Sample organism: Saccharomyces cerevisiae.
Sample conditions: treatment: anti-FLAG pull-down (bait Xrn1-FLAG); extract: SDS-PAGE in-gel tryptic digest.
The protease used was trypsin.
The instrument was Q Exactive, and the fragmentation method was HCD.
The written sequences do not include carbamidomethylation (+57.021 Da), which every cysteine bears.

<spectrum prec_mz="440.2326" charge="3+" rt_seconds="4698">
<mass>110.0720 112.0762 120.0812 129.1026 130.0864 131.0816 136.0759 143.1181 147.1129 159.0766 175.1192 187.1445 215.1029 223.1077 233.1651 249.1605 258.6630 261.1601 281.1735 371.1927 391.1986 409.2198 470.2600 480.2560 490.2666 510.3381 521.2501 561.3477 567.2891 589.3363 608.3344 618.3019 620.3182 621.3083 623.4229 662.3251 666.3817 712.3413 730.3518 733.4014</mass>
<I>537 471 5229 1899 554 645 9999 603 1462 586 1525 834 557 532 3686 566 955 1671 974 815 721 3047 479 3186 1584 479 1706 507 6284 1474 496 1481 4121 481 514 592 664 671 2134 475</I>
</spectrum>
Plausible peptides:
- FKDVVYSASFR (confident, 99%)
Mods: none; Mass error: +3.2 ppm; Share of listed intensity explained: 58%; Cleavages seen: 7 of 10; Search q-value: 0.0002; Species: Saccharomyces cerevisiae
Peaks accounted for: 120.08 imm. F, 131.08 internal SA-28, 136.08 imm. Y, 159.08 internal SA, 175.12 y1, 215.10 internal DV, 391.20 b3, 409.22 y3, 480.26 y4, 490.27 b4, 567.29 y5, 589.34 b5, 712.34 y6-18, 730.35 y6